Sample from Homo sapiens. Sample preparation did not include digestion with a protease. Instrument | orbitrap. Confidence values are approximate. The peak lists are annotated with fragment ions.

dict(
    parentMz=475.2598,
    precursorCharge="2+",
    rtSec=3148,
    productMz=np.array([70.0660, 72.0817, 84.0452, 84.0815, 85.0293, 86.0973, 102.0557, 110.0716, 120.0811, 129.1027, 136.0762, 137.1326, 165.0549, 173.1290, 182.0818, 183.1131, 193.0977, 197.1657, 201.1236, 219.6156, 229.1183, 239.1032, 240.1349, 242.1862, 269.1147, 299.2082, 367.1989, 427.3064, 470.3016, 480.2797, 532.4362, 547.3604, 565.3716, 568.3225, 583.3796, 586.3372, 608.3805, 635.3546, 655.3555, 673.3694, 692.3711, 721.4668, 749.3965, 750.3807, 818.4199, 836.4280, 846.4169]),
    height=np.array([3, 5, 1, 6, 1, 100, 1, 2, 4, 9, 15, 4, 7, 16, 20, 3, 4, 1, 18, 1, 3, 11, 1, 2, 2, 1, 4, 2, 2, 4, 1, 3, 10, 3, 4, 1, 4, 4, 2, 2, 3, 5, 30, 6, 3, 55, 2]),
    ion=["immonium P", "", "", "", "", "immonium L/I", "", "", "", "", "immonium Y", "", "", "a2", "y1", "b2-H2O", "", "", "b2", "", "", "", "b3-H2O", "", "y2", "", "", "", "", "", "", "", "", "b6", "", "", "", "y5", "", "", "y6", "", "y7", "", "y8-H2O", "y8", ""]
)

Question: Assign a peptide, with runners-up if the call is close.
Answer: ISGGPRISY
Conf.: 0.99